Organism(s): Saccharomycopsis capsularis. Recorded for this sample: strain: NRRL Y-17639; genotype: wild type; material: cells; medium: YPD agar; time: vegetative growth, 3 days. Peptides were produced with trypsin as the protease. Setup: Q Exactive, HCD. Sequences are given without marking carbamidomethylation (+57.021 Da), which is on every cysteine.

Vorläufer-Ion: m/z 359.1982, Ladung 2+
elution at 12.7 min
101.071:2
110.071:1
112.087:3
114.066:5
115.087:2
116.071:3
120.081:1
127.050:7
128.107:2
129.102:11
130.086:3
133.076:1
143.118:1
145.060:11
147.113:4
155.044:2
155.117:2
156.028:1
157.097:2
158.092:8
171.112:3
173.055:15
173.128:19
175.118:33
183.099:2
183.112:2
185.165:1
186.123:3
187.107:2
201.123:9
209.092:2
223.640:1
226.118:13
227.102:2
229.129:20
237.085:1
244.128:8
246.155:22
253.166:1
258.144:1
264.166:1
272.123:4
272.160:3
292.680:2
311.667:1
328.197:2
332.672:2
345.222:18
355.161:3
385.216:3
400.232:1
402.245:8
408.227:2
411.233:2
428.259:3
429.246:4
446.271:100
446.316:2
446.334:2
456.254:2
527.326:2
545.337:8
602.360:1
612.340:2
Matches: {"DGVTVAR": "99%"}
Formula: C29H52N10O11; Mass error: +0.2 ppm; Explained intensity: 79%; Bond coverage: 6 of 6; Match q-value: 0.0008; Stretches of unproven order: none
Annotated peaks: immonium R-NH3 = 112.09, int(GV-CO) = 129.10, int(VA-CO) = 143.12, a2 = 145.06, b2-H2O = 155.04, int(GV) = 157.10, y1-NH3 = 158.09, int(VA) = 171.11, b2 = 173.06, int(VT-CO) = 173.13, y1 = 175.12, int(VT-H2O) = 183.11, int(VT) = 201.12, y4++ = 223.64, y2-NH3 = 229.13, a3 = 244.13, y2 = 246.16, int(GVT) = 258.14, y5-H2O++ = 264.17, b3 = 272.12, int(TVA) = 272.16, y6-H2O++ = 292.68, y3-NH3 = 328.20, y3 = 345.22, b4-H2O = 355.16, y4-H2O = 428.26, y4-NH3 = 429.25, y4 = 446.27, y5-H2O = 527.33, y5 = 545.34, y6 = 602.36